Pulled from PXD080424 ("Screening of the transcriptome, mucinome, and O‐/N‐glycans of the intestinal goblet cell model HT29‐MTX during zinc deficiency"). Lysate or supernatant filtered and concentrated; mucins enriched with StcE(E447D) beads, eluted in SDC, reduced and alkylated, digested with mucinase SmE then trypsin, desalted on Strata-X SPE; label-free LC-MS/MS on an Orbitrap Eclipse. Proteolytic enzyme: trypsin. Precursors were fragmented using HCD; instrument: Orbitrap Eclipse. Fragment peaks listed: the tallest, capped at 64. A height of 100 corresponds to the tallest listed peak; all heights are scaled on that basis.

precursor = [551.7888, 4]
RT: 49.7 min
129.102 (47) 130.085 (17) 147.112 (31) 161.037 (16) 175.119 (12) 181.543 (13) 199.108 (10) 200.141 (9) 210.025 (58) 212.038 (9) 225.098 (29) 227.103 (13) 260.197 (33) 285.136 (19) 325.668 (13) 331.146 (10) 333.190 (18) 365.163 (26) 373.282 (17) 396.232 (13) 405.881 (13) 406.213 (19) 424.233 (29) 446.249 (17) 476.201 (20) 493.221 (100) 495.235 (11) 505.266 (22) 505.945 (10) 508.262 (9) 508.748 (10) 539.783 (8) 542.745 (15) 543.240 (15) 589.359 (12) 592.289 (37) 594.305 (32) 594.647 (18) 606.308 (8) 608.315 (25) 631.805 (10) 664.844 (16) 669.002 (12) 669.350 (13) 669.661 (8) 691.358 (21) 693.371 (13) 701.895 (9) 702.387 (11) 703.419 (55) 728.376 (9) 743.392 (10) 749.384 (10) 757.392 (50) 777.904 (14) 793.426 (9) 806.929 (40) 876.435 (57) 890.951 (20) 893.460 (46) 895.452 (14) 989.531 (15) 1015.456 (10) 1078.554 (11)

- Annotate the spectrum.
  175.12: y(1)
199.11: PE-CO internal
200.14: b(2)
225.10: SH internal
227.10: PE internal
325.67: b(6)++
331.15: VQC internal
365.16: y(3)
405.88: b(11)+++
406.21: b(4)-H2O
424.23: b(4)
476.20: y(4)-NH3
493.22: y(4)
505.27: b(14)+++
539.78: b(10)++
592.29: y(5)
594.31: y(16)+++
608.32: b(11)++
664.84: b(12)++
669.00: y(18)+++
691.36: y(6)
693.37: b(13)++
728.38: y(13)++
749.38: b(7)
757.39: b(14)++
777.90: y(14)++
806.93: b(15)++
876.44: y(8)
890.95: y(16)++
989.53: y(9)
1078.55: b(10)

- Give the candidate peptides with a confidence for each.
  1. AKSHPEVSIEHLGQVVQCSR	high